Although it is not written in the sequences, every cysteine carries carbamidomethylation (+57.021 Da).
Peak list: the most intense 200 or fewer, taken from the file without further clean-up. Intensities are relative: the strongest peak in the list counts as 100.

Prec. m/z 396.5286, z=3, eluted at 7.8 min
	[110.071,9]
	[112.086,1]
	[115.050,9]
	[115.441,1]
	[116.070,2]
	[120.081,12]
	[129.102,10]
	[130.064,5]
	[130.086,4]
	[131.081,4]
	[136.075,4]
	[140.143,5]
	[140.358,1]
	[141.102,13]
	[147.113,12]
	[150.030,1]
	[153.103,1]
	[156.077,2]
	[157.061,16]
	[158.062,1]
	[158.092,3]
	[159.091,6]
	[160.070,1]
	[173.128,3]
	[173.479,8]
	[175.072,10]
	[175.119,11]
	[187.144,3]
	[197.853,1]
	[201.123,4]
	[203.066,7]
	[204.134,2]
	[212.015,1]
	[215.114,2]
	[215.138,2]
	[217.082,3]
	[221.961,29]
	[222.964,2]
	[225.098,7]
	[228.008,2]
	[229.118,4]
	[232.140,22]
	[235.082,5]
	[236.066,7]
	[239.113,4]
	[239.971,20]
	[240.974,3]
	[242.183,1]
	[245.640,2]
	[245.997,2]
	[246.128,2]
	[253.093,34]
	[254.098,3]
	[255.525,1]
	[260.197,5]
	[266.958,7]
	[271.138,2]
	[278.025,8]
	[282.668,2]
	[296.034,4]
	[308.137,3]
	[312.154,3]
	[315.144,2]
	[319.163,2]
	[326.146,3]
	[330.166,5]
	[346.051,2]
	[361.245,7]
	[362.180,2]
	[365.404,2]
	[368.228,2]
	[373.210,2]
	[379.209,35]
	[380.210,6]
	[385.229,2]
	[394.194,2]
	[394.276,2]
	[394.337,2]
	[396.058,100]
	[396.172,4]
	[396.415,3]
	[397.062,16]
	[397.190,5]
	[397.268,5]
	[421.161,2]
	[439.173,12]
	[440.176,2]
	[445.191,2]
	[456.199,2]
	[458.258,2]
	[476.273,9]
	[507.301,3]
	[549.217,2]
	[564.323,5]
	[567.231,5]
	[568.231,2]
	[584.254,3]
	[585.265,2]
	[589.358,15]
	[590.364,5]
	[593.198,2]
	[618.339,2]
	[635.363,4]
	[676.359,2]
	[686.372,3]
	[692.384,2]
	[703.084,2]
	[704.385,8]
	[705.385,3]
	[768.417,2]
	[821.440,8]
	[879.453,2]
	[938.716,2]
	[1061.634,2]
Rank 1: DHWQK[GG]FGR - 99%
PTMs: a diglycine remnant of ubiquitin on K5 | Elemental formula: C53H74N18O14 | Bond coverage: 6 of 7 | Organism: Mus musculus
Peak annotations: 379.209 is y3, 253.093 is b2, 232.140 is y2, 120.081 is F immonium, 439.173 is b3, 175.119 is y1, 110.071 is H immonium, 225.098 is a2, 380.210 is y3 iso1, 159.091 is W immonium, 235.082 is b2-H2O, 567.231 is b4, 158.092 is y1-NH3, 254.098 is b2 iso1, 568.231 is b4 iso1, 421.161 is b3-H2O, 549.217 is b4-H2O, 215.114 is y2-NH3, 362.180 is y3-NH3, 440.176 is b3 iso1, 112.086 is R-NH3 immonium

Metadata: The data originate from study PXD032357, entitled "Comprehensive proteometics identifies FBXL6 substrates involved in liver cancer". The sample material stems from Mus musculus. Digest: trypsin. Fragmentation by HCD; spectra measured on Orbitrap Fusion.